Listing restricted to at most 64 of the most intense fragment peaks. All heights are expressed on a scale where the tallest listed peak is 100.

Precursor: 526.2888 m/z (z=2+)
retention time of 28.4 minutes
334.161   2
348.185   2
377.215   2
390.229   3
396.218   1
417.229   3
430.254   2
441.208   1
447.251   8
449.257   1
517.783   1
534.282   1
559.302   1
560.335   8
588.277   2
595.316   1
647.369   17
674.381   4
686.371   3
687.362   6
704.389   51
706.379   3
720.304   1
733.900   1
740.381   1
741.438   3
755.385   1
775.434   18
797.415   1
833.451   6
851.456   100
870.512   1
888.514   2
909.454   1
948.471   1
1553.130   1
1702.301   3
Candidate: SIFGSLGGSVK, firm
Modified residues: none
Molecular formula: C47H78N12O15
Calculated monoisotopic mass: 1050.5710 Da
Share of listed intensity explained: 79%
Bonds covered: 6 of 10
Precursor neutral mass: 1050.563 Da
Cleavage: one end was not made by the enzyme
Order taken from the database: S1-I2, G8-K11
Explained peaks: 348.19 is b3, 390.23 is y4, 417.23 is y9-H2O²⁺, 447.25 is y5, 517.78 is p-NH3²⁺, 560.34 is y6, 647.37 is y7, 686.37 is y8-H2O, 687.36 is y8-NH3, 704.39 is y8, 833.45 is y9-H2O, 851.46 is y9

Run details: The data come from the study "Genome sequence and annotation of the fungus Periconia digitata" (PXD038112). The origin of the sample is Periconia digitata. Sample conditions: strain: Y3 (CNCM I-4278); material: mycelium. Proteolytic enzyme: trypsin. What were the spectra measured on? timsTOF Pro.